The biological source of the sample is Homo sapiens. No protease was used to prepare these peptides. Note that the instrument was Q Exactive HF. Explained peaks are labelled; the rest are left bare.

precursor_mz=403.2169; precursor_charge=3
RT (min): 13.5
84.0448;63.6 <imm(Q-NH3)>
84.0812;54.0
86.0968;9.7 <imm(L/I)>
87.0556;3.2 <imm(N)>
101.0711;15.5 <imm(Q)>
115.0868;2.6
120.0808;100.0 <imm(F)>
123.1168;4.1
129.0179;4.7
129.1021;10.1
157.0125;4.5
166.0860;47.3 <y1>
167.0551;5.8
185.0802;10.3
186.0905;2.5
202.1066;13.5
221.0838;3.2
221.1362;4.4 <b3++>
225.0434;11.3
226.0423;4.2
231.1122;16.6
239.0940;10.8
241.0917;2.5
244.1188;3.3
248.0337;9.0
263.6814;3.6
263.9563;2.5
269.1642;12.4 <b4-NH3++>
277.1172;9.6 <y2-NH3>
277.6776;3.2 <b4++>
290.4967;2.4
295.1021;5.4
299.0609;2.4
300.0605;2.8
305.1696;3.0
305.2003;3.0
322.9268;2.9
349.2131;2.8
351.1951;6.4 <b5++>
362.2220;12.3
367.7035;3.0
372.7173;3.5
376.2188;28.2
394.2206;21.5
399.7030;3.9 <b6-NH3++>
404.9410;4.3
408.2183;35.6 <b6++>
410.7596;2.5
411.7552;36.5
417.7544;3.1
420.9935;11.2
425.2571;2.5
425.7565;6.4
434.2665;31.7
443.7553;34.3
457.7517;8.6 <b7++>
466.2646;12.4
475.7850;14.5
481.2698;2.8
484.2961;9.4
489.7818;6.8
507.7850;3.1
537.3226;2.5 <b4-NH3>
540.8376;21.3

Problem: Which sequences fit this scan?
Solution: RQRLM[Oxidation]NVQF (0.99)

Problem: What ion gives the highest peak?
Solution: The peak at m/z 120.0808 is imm(F): the immonium ion of phenylalanine.